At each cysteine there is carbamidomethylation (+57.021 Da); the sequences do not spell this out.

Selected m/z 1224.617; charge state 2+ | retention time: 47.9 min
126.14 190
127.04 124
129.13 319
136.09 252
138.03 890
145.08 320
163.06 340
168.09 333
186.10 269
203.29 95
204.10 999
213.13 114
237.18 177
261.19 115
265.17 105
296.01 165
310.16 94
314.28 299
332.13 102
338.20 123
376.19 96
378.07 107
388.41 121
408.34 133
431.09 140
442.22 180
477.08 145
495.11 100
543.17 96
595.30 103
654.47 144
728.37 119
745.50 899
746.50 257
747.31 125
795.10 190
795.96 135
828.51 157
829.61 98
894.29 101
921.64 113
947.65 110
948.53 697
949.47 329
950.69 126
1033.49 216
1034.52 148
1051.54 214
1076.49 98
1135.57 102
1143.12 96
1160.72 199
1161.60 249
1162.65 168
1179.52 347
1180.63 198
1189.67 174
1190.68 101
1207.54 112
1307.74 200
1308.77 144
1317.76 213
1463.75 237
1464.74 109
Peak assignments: y3 +LKK at 388.41 | y10 at 1179.52 | y11 +K at 1307.74 | y11^2 at 654.47 | y13 +GV at 1463.75 | b3 +ETT at 332.13 | b4 +Y at 495.11 | y1-H2O at 129.13 | y10-H2O at 1161.60 | b2-H2O at 213.13 | b3-H2O at 314.28 | b4-H2O at 477.08 | immonium Y at 136.09 | y10-H2O M+1 at 1162.65 | y10 M+1 at 1180.63 | y11 M+1 at 1308.77 | y13 M+1 at 1464.74
Candidates:
#1 ETTYYDVLGVKPNATQEELKK plus a sodium ion in place of a proton (+21.982 Da), site not determined (0.40)
#2 another sequence or form (0.60)
Measured neutral mass: 2447.219 Da

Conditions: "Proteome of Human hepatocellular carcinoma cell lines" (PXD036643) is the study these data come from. Organism: Homo sapiens. Proteomic profiling of nine commonly used hepatocellular carcinoma cell lines, with each cell line's digest fractionated by high-pH reversed-phase chromatography into six fractions and analysed by data-dependent LC-MS/MS. The aim is a proteome overview of the cell lines and a spectral library for DIA quantification. The runs here are the six fractions of one replicate of the HCCLM3 cell line. Experimental condition: run type: fraction series; strain: HCCLM3; material: cultured cells; health: hepatocellular carcinoma; medium: DMEM with 10% fetal bovine serum; extract: whole-cell lysate tryptic peptides, high-pH reversed-phase fractionated; fraction: 4. The peptides result from digestion with trypsin. Instrument and fragmentation method: Q Exactive HF, HCD. Fragment masses are of low resolution, good to about 0.5 m/z.